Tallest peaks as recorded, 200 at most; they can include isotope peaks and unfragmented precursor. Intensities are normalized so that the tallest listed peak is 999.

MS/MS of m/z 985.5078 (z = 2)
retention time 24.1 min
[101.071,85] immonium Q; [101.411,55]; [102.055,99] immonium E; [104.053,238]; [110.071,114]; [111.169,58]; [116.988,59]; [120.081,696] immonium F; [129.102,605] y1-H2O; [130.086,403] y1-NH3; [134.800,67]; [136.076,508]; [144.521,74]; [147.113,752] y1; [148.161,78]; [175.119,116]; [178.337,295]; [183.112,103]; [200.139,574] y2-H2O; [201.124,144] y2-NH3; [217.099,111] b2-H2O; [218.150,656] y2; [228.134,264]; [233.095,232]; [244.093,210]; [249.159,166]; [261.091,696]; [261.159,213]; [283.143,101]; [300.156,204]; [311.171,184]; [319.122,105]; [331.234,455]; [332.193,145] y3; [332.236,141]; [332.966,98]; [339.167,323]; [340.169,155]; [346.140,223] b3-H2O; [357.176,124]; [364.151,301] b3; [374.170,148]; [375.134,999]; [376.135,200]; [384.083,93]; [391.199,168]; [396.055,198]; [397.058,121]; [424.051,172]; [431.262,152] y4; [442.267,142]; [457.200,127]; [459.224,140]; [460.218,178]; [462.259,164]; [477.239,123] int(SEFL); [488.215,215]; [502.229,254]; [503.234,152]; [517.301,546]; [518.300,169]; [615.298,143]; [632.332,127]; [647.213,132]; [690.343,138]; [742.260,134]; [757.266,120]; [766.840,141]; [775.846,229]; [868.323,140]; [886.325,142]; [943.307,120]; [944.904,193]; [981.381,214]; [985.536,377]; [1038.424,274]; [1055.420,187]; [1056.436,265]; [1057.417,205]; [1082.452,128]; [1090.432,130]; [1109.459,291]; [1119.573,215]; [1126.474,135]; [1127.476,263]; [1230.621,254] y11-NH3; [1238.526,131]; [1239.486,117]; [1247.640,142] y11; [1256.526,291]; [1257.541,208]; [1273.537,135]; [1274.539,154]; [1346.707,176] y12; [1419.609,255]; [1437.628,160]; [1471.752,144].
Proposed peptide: FSEFLVQC[Carbamidomethyl]VTNTLVNAK (confidence 98%)
Formula: C88H140N22O27S | Calculated monoisotopic mass: 1968.9979 Da | Cleavages seen: 7 of 16 | Taxon: Vibrio cholerae | Measured neutral mass: 1969.001 Da | Residues whose order the peaks leave open: F1-E3, F4-L5, Q7-L13

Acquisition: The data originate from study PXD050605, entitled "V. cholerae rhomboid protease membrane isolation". Sample organism: Vibrio cholerae O1 biovar El Tor str. N16961. Sample details: strain: N16961; material: membrane fraction; fraction: gel band 10. Protease: trypsin. The instrument in this experiment was Orbitrap Fusion Lumos.